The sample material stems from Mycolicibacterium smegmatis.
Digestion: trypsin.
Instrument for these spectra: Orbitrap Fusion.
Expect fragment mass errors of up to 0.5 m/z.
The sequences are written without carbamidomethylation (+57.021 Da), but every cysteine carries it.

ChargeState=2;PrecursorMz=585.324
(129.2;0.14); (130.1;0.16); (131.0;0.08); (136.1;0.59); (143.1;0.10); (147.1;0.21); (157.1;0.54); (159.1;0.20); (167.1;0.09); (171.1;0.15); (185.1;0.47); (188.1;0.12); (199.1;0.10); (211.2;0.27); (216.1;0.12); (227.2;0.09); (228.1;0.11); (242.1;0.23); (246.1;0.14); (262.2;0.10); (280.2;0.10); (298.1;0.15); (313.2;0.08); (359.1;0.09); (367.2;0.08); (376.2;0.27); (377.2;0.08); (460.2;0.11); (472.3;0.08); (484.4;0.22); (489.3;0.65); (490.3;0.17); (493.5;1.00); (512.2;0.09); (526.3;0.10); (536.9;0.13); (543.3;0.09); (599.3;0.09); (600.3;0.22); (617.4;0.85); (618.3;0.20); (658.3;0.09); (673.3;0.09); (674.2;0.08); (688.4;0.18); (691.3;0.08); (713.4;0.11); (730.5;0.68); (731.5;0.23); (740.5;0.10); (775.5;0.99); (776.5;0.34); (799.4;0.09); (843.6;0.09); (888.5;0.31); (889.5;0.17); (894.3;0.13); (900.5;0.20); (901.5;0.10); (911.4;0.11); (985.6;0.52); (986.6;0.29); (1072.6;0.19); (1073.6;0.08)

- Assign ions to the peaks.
  147.1 is y1, 246.1 is y2, 460.2 is y4, 688.4 is y6, 775.5 is y7, 888.5 is y8, 985.6 is y9, 493.5 is y9²⁺, 1072.6 is y10, 536.9 is y10²⁺, 185.1 is b2, 129.2 is y1-H2O, 130.1 is y1-NH3, 228.1 is y2-H2O, 167.1 is b2-H2O, 157.1 is a2, 367.2 is a4, 776.5 is y7 isotope, 889.5 is y8 isotope, 986.6 is y9 isotope, 1073.6 is y10 isotope

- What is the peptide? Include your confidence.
  PSPLSLDDVVK
Confidence in the match: 0.99

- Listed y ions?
  y1, y2, y4, y6, y7, y8, y9 and y10.

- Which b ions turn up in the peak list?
  b2.

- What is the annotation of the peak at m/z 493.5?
  m/z 493.5 represents y9²⁺, namely the last 9 residues (PLSLDDVVK), charge 2+.

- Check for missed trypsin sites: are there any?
  No site was missed.